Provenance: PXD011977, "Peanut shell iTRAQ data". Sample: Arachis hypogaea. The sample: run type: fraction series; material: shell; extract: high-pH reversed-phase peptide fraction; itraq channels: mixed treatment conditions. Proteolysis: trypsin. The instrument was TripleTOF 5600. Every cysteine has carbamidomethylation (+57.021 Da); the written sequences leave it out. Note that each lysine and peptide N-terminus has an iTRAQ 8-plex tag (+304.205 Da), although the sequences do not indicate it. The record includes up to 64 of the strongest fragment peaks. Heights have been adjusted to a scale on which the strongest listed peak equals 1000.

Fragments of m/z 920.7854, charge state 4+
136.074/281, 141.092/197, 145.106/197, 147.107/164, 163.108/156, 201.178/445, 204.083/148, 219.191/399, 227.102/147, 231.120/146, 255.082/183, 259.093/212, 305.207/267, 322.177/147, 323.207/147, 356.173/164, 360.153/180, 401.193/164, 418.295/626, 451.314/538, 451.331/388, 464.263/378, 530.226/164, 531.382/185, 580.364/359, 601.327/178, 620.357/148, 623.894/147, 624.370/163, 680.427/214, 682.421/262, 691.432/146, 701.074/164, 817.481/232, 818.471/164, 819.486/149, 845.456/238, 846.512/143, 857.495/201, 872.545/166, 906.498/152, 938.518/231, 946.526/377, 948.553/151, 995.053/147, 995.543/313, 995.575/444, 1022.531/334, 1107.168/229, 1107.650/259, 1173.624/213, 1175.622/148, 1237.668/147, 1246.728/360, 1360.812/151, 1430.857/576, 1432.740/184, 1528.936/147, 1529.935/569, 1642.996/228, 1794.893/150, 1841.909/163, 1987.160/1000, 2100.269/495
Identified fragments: 451.314: y1+, 580.364: y2+, 938.518: y5+, 995.543: y6+, 1237.668: y8+, 1246.728: b6+, 680.427: b7++, 1430.857: b8+, 1529.935: b9+, 1642.996: b10+, 872.545: b11++, 1987.160: b14+, 2100.269: b15+, 1107.168: b16++
Peptide call: KSGLHDLAVLTGGELITEELGMNLEK
Posterior probability: 0.99
Molecular formula: C141[13C]21H275N40[15N]3O50S; Precursor mass error: +13.3 ppm; Matched intensity: 33%; Bond coverage: 14 of 25; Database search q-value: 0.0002